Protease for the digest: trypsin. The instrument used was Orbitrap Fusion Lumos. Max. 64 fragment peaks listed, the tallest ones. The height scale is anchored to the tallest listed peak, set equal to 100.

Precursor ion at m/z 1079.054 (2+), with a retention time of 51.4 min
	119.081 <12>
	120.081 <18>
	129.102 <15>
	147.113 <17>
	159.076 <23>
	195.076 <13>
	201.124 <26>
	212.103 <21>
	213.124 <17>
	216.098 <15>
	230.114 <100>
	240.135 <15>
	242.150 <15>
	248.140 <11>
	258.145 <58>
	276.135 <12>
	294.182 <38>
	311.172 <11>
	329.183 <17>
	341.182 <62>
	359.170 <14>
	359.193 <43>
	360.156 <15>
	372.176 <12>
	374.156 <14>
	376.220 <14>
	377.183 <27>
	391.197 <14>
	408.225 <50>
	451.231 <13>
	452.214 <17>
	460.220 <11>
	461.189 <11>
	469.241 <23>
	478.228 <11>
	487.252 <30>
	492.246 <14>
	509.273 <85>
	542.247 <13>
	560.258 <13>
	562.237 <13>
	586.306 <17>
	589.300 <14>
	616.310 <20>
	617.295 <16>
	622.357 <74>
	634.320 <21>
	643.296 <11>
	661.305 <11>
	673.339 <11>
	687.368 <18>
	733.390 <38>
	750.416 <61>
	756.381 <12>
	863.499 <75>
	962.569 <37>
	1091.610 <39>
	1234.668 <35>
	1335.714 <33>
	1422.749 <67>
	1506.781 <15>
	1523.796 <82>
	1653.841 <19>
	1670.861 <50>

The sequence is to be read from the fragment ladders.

Precursor: m/z 1079.054; charge: 2+; neutral mass: 2156.093 Da.

y-ion ladder, read starting at the C-terminus, from H2O plus a proton (19.018):
y1 147.113: +128.095 = K
y2 294.182: +147.069 = F
y3 408.225: +114.043 = N
y4 509.273: +101.048 = T
y5 622.357: +113.084 = L/I
y6 750.416: +128.059 = Q
y7 863.499: +113.083 = L/I
y8 962.569: +99.070 = V
y9 1091.610: +129.041 = E
y10 1234.668: +143.058 = E(+14.02)
y11 1335.714: +101.046 = T
y12 1422.749: +87.035 = S
y13 1523.796: +101.047 = T
y14 1670.861: +147.065 = F
Last y ion to whole peptide (MH+): 486.24 = an unassigned stretch

b series, read from the N-terminus, starting from a proton (1.007):
b2 159.076: +158.069 = a gap (could be A + S, or G + T, in either order)
b3 258.145: +99.069 = V
b4 359.193: +101.048 = T
b5 487.252: +128.059 = Q
b6 634.320: +147.068 = F

These steps get as far as [158.069 Da]VTQFTSTE(me)EVLQLTNFK, leaving the gaps open. Any L could be I.

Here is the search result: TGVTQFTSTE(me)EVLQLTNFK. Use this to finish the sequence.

158.069 Da is TG, whose residues add up to 158.069.
Peptide mass: 2156.100 Da (calculated).

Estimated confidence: 90%
Fragment matches:
* 230.114 = int(TQ)
* 509.273 = y4
* 1523.796 = y13
* 863.499 = y7
* 622.357 = y5
* 1422.749 = y12
* 341.182 = b4-H2O
* 750.416 = y6
* 258.145 = b3
* 408.225 = y3
* 1670.861 = y14
* 359.193 = b4
* 1091.610 = y9
* 733.390 = y6-NH3
* 294.182 = y2
* 962.569 = y8
* 1234.668 = y10
* 1335.714 = y11
* 487.252 = b5
* 377.183 = int(TQF)
* 201.124 = int(VT)
* 159.076 = b2
* 469.241 = b5-H2O
* 634.320 = b6
* 212.103 = int(TQ-H2O)
* 616.310 = b6-H2O
* 1653.841 = y14-NH3
* 120.081 = imm F
* 329.183 = int(VTQ)
* 147.113 = y1
* 617.295 = b6-NH3
* 242.150 = int(LQ)
* 216.098 = int(TN)
* 240.135 = b3-H2O
* 129.102 = y1-H2O
* 1506.781 = y13-NH3
* 374.156 = int(TE(me)E)
* 391.197 = y3-NH3
* 359.170 = int(TQF-H2O)
* 492.246 = y4-NH3
* 372.176 = int(E(me)EV)
* 276.135 = int(QF)
* 248.140 = int(QF-CO)
* 461.189 = int(STE(me)E)
* 311.172 = int(VTQ-H2O)
* 478.228 = int(TQFT)